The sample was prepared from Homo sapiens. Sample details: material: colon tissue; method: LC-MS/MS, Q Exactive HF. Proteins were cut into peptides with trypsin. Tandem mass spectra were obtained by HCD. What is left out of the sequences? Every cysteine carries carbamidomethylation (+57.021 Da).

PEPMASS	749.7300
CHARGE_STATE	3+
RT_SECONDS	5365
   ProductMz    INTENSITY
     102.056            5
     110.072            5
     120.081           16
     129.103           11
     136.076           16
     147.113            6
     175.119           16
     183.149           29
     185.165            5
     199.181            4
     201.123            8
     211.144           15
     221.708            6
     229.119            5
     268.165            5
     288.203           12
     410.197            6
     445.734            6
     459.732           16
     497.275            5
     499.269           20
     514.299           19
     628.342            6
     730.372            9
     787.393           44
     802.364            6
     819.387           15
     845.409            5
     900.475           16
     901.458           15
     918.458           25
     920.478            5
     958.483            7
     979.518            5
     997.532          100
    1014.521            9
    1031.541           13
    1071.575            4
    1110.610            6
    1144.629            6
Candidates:
  [Acetyl]-M[Oxidation]KDSYIEVLLPLGSEPELR | 90%
Molecular formula: C100H163N23O33S
Precursor error: +7.9 ppm
Cleavages seen: 8 of 18
Residues whose order the peaks leave open: M1-L9, S14-E15, P16-E17
Fragment assignments: 175.12 (y1) | 288.20 (y2) | 514.30 (y4) | 730.37 (y6) | 787.39 (y7) | 900.48 (y8) | 997.53 (y9) | 499.27 (y9^2) | 1110.61 (y10) | 497.28 (y4-NH3) | 979.52 (y9-H2O) | 183.15 (int(LP-CO)) | 201.12 (int(EV-CO)) | 211.14 (int(LP)) | 229.12 (int(EV)) | 268.17 (int(PLG)) | 102.06 (immonium E) | 136.08 (immonium Y)